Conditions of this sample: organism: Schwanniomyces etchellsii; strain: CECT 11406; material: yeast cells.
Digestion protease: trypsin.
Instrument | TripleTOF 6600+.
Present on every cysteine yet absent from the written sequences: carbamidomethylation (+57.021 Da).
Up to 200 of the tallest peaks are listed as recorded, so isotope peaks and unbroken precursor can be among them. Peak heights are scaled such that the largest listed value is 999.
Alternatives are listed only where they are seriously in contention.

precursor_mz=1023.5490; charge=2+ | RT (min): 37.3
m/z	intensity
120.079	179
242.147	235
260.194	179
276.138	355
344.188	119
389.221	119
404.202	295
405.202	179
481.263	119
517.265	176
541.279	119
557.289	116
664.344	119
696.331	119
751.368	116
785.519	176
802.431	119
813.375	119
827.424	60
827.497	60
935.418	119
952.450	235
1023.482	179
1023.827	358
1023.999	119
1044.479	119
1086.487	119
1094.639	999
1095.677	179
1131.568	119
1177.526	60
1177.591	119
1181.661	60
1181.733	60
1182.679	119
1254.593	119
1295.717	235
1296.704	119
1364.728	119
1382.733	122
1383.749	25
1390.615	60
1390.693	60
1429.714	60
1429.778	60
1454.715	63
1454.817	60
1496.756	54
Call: FQQIFSNSPPDAIDLLLK
How sure: probable, 90%
Molecular formula: C95H148N22O28
Calculated monoisotopic mass: 2045.0833 Da
Matched intensity: 48%
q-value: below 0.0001
Measured neutral mass: 2045.083 Da
Order not fixed by the main ion series: F1-Q2, Q3-I4, P9-D11, A12-L16, L17-K18
Matched peaks: 1094.639 y10, 276.138 b2, 242.147 internal-QI, 952.450 b8, 1295.717 y12, 120.079 imm. F, 260.194 y2, 517.265 b4, 785.519 y7, 1382.733 y13, 664.344 b5, 935.418 b8-NH3, 1364.728 y13-H2O, 751.368 b6, 1181.661 y11